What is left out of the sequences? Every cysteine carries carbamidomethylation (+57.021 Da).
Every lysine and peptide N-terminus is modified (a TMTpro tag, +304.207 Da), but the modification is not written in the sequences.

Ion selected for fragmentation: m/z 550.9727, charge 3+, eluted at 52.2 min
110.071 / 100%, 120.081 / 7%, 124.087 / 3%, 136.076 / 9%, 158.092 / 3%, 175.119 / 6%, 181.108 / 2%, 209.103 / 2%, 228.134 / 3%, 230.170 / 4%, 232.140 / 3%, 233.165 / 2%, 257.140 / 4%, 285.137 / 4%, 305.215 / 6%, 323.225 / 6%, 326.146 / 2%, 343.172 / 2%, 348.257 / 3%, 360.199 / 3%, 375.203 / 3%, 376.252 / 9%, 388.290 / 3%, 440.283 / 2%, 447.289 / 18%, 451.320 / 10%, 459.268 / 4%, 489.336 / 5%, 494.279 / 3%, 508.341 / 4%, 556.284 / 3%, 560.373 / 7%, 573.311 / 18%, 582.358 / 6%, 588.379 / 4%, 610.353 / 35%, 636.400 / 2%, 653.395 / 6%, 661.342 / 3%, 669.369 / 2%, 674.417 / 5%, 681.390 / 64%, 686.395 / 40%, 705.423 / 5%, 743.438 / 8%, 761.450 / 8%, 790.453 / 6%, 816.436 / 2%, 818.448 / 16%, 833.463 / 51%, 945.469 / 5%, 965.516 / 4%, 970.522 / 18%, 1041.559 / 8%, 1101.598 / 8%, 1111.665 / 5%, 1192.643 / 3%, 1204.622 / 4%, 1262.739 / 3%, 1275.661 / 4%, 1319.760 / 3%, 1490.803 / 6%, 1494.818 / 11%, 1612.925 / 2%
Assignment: AAYAHFLNVQGR
Confidence in the match: near certain, 99%
PTMs: only the fixed ones | Elemental formula: C69[13C]7H116N20[15N]2O19 | Calculated monoisotopic mass: 1649.8963 Da | Error: +0.0 ppm | From protein: Iron-sulfur cluster assembly factor IBA57, mitochondrial (Iba57, D4ADG2) | Taxon: Rattus norvegicus | Residues the ladder does not order: none
Interpreted peaks:
  110.07 immonium H
  681.39 b(4)
  833.46 y(7)
  686.40 y(6)
  610.35 b(3)
  447.29 b(2)
  573.31 y(5)
  970.52 y(8)
  818.45 b(5)
  136.08 immonium Y
  376.25 b(1)
  1041.56 y(9)
  120.08 immonium F
  790.45 a(5)
  175.12 y(1)
  582.36 a(3)
  305.22 tag ion
  653.40 a(4)
  1204.62 y(10)
  459.27 y(4)
  1275.66 y(11)
  285.14 internal HF
  965.52 b(6)
  257.14 internal HF-28
  360.20 y(3)
  228.13 internal LN
  1192.64 b(8)
  158.09 y(1)-17
  232.14 y(2)
  556.28 y(5)-17
  348.26 a(1)
  375.20 internal FLN
  343.17 y(3)-17
  209.10 internal AH
  816.44 y(7)-17
  669.37 y(6)-17
  181.11 internal AH-28

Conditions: Material from Rattus norvegicus was analysed. The digestion used trypsin. Measured on Q Exactive HF.